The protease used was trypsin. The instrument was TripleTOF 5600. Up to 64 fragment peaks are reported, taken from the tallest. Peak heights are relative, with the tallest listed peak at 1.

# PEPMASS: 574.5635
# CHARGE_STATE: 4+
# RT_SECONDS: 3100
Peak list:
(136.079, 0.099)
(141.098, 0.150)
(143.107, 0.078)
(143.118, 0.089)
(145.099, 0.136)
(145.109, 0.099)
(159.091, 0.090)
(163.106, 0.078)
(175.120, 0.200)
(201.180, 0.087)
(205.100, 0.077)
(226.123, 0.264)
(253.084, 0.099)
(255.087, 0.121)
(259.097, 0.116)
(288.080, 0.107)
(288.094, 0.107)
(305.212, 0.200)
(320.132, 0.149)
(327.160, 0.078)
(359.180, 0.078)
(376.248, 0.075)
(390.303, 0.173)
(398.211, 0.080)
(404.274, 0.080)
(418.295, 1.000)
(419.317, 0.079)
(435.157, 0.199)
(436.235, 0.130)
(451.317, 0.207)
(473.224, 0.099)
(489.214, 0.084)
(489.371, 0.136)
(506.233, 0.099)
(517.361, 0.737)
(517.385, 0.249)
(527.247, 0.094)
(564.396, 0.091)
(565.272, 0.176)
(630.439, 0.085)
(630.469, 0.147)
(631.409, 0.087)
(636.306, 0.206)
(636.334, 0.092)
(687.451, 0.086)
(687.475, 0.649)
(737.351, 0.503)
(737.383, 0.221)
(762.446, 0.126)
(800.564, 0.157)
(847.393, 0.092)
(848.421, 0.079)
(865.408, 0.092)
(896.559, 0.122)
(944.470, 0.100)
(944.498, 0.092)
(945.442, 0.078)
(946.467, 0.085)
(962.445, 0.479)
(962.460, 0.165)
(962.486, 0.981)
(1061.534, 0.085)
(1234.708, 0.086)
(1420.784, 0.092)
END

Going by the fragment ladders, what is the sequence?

The neutral mass calculated from the precursor m/z 574.5635 and charge 4+ is 2294.225 Da.

y series (read from the C-terminus; start 19.018, water plus a proton):
y1 175.120: +156.102 = R
y3 436.235: +261.115 = possibly F + N (order not shown)
y4 565.272: +129.037 = E
y5 636.306: +71.034 = A
y6 737.351: +101.045 = T
y7 865.408: +128.057 = Q
y8 962.460: +97.052 = P
y9 1061.534: +99.074 = V
From the last y ion to the whole peptide (MH+): 1233.70 = a gap of unknown composition

b fragments, read from the N-terminus, starting with one proton (1.007):
b1 418.295: +417.288 = L/I with the terminal +304.21
b2 517.361: +99.066 = V
b3 630.439: +113.078 = L/I
b4 687.475: +57.036 = G
b5 800.564: +113.089 = L/I
b? 1234.708: +434.144 = a gap of unknown composition

Together the steps give [iTRAQ8plex]-LVLGL(434.144 Da)VPQTAE(261.115 Da)R, with each open stretch written as its mass. L stands for leucine or isoleucine, which have the same mass.

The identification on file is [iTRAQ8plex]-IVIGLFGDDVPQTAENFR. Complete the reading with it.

FGDD accounts for the 434.144 gap (calc. 434.144).
NF accounts for the 261.115 gap (calc. 261.111).
Total: 2294.221 Da calculated, 2294.225 Da from the precursor.

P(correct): 0.99
Fragment matches: 418.295 [b1], 517.361 [b2], 687.475 [b4], 737.351 [y6], 636.306 [y5], 305.212 [tag ion], 175.120 [y1], 565.272 [y4], 390.303 [a1], 962.460 [y8], 800.564 [b5], 489.371 [a2], 436.235 [y3], 288.080 [internal GDD], 944.470 [y8-H2O], 473.224 [y8-NH3^2+], 527.247 [internal PQTAE], 865.408 [y7], 847.393 [y7-H2O], 1234.708 [b9], 630.439 [b3], 1061.534 [y9], 945.442 [y8-NH3]